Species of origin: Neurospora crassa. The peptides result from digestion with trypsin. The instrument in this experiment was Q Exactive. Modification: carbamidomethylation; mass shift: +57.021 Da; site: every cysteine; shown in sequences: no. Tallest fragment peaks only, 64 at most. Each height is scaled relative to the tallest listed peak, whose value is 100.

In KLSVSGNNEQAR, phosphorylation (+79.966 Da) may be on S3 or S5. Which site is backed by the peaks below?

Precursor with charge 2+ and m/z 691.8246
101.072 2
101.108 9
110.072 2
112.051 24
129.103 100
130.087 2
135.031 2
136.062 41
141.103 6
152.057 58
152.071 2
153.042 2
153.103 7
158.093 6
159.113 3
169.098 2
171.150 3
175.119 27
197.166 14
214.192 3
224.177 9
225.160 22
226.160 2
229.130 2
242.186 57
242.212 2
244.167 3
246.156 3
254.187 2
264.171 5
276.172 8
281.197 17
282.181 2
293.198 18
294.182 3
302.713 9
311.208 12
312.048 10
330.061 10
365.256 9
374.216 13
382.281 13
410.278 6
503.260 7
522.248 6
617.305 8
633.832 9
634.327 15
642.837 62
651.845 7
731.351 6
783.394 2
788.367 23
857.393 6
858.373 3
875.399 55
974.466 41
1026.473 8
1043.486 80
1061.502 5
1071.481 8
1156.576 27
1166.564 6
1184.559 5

Site: S3. Peptide: KLS[+79.9663]VSGNNEQAR. Compatible with y8 at 875.399 and y9 at 974.466: S3. Not compatible: S5.

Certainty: 0.99
Fragment ions: [(101.07, "imm. Q"), (101.11, "a1"), (158.09, "y1-NH3"), (175.12, "y1"), (214.19, "a2"), (224.18, "b2-H2O"), (225.16, "b2-NH3"), (229.13, "y2-NH3"), (242.19, "b2"), (246.16, "y2"), (311.21, "b3-H3PO4"), (374.22, "y3"), (410.28, "b4-H3PO4"), (503.26, "y4"), (522.25, "y10-H3PO4^2"), (617.31, "y5"), (642.84, "parent-H3PO4^2"), (731.35, "y6"), (788.37, "y7"), (857.39, "y8-H2O"), (858.37, "y8-NH3"), (875.40, "y8"), (974.47, "y9"), (1043.49, "y10-H3PO4"), (1156.58, "y11-H3PO4")]